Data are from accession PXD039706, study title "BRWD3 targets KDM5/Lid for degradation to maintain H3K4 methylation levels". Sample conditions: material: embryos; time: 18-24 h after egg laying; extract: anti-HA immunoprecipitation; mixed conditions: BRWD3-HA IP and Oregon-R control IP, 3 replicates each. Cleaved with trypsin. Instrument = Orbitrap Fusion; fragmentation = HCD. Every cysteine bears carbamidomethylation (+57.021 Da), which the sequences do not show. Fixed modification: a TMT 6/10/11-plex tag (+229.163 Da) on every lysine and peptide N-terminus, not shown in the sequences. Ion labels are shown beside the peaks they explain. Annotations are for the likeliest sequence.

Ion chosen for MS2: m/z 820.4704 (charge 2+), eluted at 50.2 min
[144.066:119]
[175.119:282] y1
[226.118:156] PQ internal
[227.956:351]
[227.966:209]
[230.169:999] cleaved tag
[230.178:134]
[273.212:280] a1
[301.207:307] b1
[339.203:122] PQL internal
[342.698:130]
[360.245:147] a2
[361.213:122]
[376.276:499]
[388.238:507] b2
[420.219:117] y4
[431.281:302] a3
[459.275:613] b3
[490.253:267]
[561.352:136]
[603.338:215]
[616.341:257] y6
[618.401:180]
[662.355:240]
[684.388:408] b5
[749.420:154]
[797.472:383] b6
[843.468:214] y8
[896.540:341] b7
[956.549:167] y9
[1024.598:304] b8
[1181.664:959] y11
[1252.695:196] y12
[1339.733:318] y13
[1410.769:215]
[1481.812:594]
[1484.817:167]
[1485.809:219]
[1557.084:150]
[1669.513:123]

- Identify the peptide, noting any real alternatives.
  ASAPQLVQPVASSR (confidence 99%)

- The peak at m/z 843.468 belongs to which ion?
  Peak m/z 843.468 -> y8: the last 8 residues (VQPVASSR), charge 1+.

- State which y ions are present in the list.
  y1, y4, y6, y8, y9, y11, y12 and y13.

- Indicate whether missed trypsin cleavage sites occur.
  None were missed.

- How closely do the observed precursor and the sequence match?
  Expected m/z 820.4701; deviation +0.4 ppm.